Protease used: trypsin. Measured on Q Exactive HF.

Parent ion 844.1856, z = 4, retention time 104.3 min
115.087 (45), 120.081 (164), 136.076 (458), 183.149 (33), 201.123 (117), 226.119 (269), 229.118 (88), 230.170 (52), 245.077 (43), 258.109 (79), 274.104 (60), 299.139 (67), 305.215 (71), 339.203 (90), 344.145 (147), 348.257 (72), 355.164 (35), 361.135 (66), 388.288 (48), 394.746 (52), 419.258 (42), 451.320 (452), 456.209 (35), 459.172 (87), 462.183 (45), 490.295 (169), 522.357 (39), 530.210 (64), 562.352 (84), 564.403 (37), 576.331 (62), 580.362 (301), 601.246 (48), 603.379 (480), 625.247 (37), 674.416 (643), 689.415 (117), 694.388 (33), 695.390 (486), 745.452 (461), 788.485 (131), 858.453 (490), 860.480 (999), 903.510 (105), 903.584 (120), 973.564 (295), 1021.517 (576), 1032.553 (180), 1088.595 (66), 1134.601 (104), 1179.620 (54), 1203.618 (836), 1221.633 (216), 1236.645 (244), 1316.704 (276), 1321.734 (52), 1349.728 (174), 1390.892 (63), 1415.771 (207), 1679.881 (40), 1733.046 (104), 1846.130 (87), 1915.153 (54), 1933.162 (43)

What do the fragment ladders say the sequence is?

Precursor m/z = 844.1856, charge = 4+, neutral mass = 3372.713 Da.

y series from the C-terminal end, starting value H2O + H+ (19.018):
y1 451.320: +432.302 = K(+304.21)
y2 580.362: +129.042 = E
y3 695.390: +115.028 = D
y4 858.453: +163.063 = Y
y5 1021.517: +163.064 = Y
y6 1134.601: +113.084 = L/I
y7 1221.633: +87.032 = S
The last y ion falls 2152.09 short of MH+, which corresponds to an unassigned stretch

b ions read from the N-terminal end; the starting point is a proton (1.007):
b1 419.258: +418.251 = N with the terminal +304.21
b2 490.295: +71.037 = A
b3 603.379: +113.084 = L/I
b4 674.416: +71.037 = A
b5 745.452: +71.036 = A
b6 860.480: +115.028 = D
b7 973.564: +113.084 = L/I
b8 1088.595: +115.031 = D
b9 1203.618: +115.023 = D
b10 1316.704: +113.086 = L/I
b11 1415.771: +99.067 = V
b13 1679.881: +264.110 = a gap that fits T + Y (order open)

Between the cleavages of b 1679.881 and y 1221.633, by the precursor mass: 473.21 = an unassigned stretch

Result: [TMTpro]-NALAADLDDLV[264.110][473.21]SLYYDEK[TMTpro], incomplete where a mass is shown. Mass does not tell L from I, so L stands for either.

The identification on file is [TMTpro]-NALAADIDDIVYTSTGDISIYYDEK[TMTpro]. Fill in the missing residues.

264.110 = YT (calculated 264.111)
473.21 = STGDI (calculated 473.212)
Peptide mass: 3372.711 Da (calculated).

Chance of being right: 99%
Identified fragments: 451.320 (y1); 580.362 (y2); 695.390 (y3); 858.453 (y4); 1021.517 (y5); 1134.601 (y6); 1221.633 (y7); 419.258 (b1); 490.295 (b2); 603.379 (b3); 674.416 (b4); 745.452 (b5); 860.480 (b6); 973.564 (b7); 1088.595 (b8); 1203.618 (b9); 1316.704 (b10); 1415.771 (b11); 1679.881 (b13); 562.352 (y2-H2O); 201.123 (internal IS); 229.118 (internal DI); 245.077 (internal DE); 258.109 (internal AAD); 274.104 (internal TGD); 344.145 (internal DID); 361.135 (internal STGD); 459.172 (internal DIDD); 136.076 (imm. Y); 305.215 (cleaved tag)